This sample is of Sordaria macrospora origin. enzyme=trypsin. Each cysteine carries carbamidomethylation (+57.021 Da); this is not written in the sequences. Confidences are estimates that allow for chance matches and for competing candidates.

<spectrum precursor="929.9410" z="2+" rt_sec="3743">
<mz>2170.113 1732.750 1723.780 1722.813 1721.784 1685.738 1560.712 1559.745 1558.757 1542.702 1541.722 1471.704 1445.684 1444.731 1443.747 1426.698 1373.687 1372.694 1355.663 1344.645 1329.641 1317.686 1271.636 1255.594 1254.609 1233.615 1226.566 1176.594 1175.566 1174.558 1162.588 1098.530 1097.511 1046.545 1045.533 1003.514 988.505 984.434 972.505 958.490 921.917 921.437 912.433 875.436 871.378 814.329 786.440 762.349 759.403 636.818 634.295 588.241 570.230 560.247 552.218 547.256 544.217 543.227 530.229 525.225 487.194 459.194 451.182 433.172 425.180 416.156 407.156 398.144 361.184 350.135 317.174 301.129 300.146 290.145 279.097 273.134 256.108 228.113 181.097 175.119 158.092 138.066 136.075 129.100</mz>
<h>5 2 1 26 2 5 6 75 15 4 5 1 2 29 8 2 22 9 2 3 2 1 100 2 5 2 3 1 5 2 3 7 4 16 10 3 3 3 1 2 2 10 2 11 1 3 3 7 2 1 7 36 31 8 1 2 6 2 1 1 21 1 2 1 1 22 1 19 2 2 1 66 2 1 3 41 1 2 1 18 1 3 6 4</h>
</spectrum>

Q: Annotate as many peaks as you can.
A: [(175.119, "y1"), (290.145, "y2"), (361.184, "y3"), (547.256, "y4"), (634.295, "y5"), (762.349, "y6"), (875.436, "y7"), (988.505, "y8"), (1045.533, "y9"), (1271.636, "y11"), (1372.694, "y12"), (1443.747, "y13"), (1558.757, "y14"), (1721.784, "y15"), (301.129, "b2"), (416.156, "b3"), (487.194, "b4"), (588.241, "b5"), (814.329, "b7"), (984.434, "b9"), (1097.511, "b10"), (158.092, "y1-NH3"), (530.229, "y4-NH3"), (1254.609, "y11-NH3"), (1355.663, "y12-NH3"), (1426.698, "y13-NH3"), (1541.722, "y14-NH3"), (398.144, "b3-H2O"), (570.230, "b5-H2O"), (273.134, "a2"), (560.247, "a5"), (921.437, "precursor-NH3++"), (279.097, "YD internal"), (350.135, "YDA internal"), (451.182, "YDAT internal"), (136.075, "Imm-Y")]

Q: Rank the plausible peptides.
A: HYDATPEGIIQSWADR
How sure: firm, 99%

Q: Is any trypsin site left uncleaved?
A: Missed cleavages: none.

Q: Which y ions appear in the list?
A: y1, y2, y3, y4, y5, y6, y7, y8, y9, y11, y12, y13, y14 and y15.

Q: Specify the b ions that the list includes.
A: b2, b3, b4, b5, b7, b9 and b10.

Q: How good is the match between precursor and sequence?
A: Since the calculated m/z is 929.9396, the error works out to +1.5 ppm.